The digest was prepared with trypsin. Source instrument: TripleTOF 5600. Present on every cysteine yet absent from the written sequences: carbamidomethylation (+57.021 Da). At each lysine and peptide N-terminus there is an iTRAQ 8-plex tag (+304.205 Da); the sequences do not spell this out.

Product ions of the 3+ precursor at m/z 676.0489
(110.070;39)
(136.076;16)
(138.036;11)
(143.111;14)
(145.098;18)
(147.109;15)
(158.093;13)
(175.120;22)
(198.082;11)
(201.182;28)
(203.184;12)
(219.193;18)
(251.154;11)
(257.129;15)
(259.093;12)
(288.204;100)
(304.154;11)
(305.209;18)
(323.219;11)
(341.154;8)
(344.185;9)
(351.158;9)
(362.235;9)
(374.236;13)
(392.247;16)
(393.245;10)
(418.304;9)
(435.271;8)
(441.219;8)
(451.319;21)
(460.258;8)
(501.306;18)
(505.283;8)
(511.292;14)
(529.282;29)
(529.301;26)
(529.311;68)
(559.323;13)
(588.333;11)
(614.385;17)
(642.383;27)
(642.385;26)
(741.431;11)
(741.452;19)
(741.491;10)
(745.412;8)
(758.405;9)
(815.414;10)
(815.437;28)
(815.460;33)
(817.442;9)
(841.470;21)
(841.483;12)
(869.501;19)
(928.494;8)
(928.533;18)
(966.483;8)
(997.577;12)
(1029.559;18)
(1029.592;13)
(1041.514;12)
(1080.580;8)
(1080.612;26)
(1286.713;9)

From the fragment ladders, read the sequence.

Precursor record: m/z 676.0489 | charge 3+ | neutral mass 2025.125 Da.

From the C-terminus, the y series, with water plus one proton (19.018) as its origin:
y1 175.120: +156.102 = R
y2 288.204: +113.084 = L/I
y4 460.258: +172.054 = a gap (could be D + G, in either order)
y5 559.323: +99.065 = V
y7 758.405: +199.082 = a gap (could be A + Q, in either order)
y8 815.437: +57.032 = G
y9 928.533: +113.096 = L/I
Last y ion to MH+: 1097.60 = an unresolved gap

Here is the b series, read from the N-terminus and starting from a proton (1.007):
b1 392.247: +391.240 = S with the terminal +304.21
b2 529.301: +137.054 = H
b3 642.385: +113.084 = L/I
b4 741.452: +99.067 = V
b5 869.501: +128.049 = Q
b6 997.577: +128.076 = Q

Across the two ladders, b 997.577 to the complement of y 928.533: 101.03 = T

Putting the steps together: SHLVQQTLG(199.082 Da)V(172.054 Da)LR. This is not a full sequence. Read L as L or I.

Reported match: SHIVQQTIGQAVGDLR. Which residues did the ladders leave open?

QA accounts for the 199.082 gap (calc. 199.096).
GD accounts for the 172.054 gap (calc. 172.048).
Its calculated mass is 2025.127 Da, and the precursor gives 2025.125.

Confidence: high
Marked peaks: 110.07 is Imm-H, 158.09 is y_1-NH3, 175.12 is y_1, 288.20 is y_2, 392.25 is b_1, 460.26 is y_4, 501.31 is a_2, 511.29 is b_2-H2O, 529.30 is b_2, 559.32 is y_5, 614.39 is a_3, 642.39 is b_3, 741.45 is b_4, 758.41 is y_7, 815.44 is y_8, 869.50 is b_5, 928.53 is y_9, 997.58 is b_6, 1029.56 is y_10, 1080.61 is b_7-H2O